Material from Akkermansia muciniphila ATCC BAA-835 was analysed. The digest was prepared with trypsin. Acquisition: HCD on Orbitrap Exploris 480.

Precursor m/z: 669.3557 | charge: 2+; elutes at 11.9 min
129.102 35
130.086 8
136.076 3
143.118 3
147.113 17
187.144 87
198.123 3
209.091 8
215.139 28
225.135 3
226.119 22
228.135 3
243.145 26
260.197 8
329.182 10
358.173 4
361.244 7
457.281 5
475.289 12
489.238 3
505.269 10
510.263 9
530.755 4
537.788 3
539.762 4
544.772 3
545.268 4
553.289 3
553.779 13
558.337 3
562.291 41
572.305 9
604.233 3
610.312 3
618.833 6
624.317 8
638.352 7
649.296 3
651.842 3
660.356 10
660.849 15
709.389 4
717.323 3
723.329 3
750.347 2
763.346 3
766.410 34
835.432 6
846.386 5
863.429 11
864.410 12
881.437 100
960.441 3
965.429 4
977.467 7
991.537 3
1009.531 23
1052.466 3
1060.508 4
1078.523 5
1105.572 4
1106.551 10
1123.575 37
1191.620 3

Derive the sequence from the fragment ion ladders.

Precursor: m/z 669.3557; charge: 2+; neutral mass: 1336.697 Da.

y ladder as read from the C-terminus, with water plus a proton (19.018) as the base:
y1 147.113: +128.095 = K
y2 260.197: +113.084 = L/I
y3 361.244: +101.047 = T
y4 475.289: +114.045 = N
y5 638.352: +163.063 = Y
y6 709.389: +71.037 = A
y7 766.410: +57.021 = G
y8 881.437: +115.027 = maybe D
y9 1009.531: +128.094 = K
y10 1123.575: +114.044 = N
Gap from the last y ion to MH+: 214.13 = a gap that may be L/I + T (this step gives no order)

From the N-terminus, the b series, with one proton (1.007) as its origin:
b2 215.139: +214.132 = a gap that may be L/I + T (this step gives no order)
b3 329.182: +114.043 = N
b4 457.281: +128.099 = K
b5 572.305: +115.024 = maybe D
b? 863.429: +291.124 = a gap that may be Q + Y (this step gives no order)
b? 977.467: +114.038 = N
b? 1078.523: +101.056 = T
The last b ion falls 241.17 short of MH+ minus water, which corresponds to a gap that may be K + L/I (this step gives no order)

Sequence with mass gaps: {214.132}NK{115.024}GAYNTLK. Leu and Ile weigh the same, so both are written L.

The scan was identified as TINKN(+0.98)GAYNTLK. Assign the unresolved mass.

214.132: TI, 214.132 by calculation
115.024: N(+0.98), 115.027 by calculation
Total: 1336.699 Da calculated, 1336.697 Da from the precursor.

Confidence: 99%
Fragment matches: y1 147.113, y2 260.197, y3 361.244, y4 475.289, y5 638.352, y6 709.389, y7 766.410, y8 881.437, y9 1009.531, y9²⁺ 505.269, y10 1123.575, y10²⁺ 562.291, y11²⁺ 618.833, b2 215.139, b3 329.182, b4 457.281, b5 572.305, b8 863.429, b9 977.467, b9²⁺ 489.238, b10 1078.523, b10²⁺ 539.762, y1-H2O 129.102, y1-NH3 130.086, y8-NH3 864.410, y10-H2O 1105.572, y10-NH3 1106.551, y10-H2O²⁺ 553.289, y10-NH3²⁺ 553.779, b9-NH3 960.441, b10-H2O 1060.508, b10-H2O²⁺ 530.755, a2 187.144, a8 835.432, precursor-H2O²⁺ 660.356, precursor-NH3²⁺ 660.849, internal IN 228.135, internal NK 243.145, internal NKN(+0.98) 358.173, immonium Y 136.076